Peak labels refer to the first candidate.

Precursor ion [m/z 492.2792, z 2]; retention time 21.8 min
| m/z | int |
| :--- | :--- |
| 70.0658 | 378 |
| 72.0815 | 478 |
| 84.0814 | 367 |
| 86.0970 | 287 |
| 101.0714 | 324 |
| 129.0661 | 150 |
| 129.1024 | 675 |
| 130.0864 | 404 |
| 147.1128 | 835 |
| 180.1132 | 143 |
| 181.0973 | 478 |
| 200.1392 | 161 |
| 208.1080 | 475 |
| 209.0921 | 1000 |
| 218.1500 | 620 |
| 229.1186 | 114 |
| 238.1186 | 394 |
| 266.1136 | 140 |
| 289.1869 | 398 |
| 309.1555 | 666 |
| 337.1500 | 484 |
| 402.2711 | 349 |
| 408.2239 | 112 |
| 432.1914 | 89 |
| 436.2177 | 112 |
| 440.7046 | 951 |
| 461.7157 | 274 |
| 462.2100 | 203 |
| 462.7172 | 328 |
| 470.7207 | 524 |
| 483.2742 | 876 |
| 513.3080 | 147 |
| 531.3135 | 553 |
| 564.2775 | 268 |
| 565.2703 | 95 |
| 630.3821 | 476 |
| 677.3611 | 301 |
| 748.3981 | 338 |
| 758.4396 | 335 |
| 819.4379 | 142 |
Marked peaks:
147.11 → y1 +K
218.15 → y2 +A
289.19 → y3 +A
402.27 → y4 +L
531.31 → y5 +E
630.38 → y6 +V
758.44 → y8 +GA
129.10 → y1-H2O
130.09 → y1-NH3
200.14 → y2-H2O
513.31 → y5-H2O
208.11 → b2-H2O
209.09 → b2-NH3
266.11 → b3-NH3
337.15 → b4-NH3
436.22 → b5-NH3
564.28 → b6-H2O
677.36 → b7-H2O
748.40 → b8-H2O
819.44 → b9-H2O
101.07 → a1
483.27 → parent-H2O^2
129.07 → GA internal
229.12 → VE internal
70.07 → imm(P)
72.08 → imm(V)
84.08 → imm(K-NH3)
86.10 → imm(L/I)
Best candidate: QPGAVELAAK
Posterior probability: 99%
PTMs: none
Molecular formula: C43H74N12O14
Precursor mass error: -0.9 ppm
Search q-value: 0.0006
Protein: Multifunctional protein CAD (CAD, P27708)
Organism: Homo sapiens
Neutral mass: 982.544 Da
Cleavage: one end was not made by the enzyme
Order taken from the database: Q1-P2, G3-A4

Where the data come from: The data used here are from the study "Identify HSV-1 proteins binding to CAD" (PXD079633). The sample originates from Homo sapiens. The study asks which herpes simplex virus 1 proteins bind the host enzyme CAD, which HSV-1 activates to drive pyrimidine synthesis and RelA deamidation. HEK293T cells expressing Flag-tagged CAD were infected with HSV-1, and CAD complexes were pulled down with anti-Flag beads (IgG beads as control) for LC-MS/MS identification of interacting proteins. Conditions of this sample: strain: HEK293T; material: cell lysate; genotype: overexpression of Flag-tagged CAD; treatment: HSV-1 infection. Enzyme used for proteolysis: trypsin. Spectra were acquired by HCD fragmentation; the instrument was Q Exactive.